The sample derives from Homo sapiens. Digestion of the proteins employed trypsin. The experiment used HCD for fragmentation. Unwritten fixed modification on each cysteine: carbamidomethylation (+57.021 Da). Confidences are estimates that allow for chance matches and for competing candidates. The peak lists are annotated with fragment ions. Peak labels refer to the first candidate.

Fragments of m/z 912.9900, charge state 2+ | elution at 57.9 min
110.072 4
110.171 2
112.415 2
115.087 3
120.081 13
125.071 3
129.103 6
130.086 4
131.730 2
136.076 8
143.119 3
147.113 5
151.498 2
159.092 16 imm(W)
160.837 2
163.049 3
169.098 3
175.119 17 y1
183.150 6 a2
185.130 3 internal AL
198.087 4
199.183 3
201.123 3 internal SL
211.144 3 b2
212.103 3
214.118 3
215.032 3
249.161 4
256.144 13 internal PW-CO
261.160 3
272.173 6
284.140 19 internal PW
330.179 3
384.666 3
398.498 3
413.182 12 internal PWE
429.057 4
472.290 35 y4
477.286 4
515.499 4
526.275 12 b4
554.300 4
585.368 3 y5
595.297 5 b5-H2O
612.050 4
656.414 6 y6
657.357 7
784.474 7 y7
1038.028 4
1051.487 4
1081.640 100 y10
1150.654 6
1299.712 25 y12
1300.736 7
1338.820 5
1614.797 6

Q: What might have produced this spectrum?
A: LPWESMPSLQALPVTR, 99%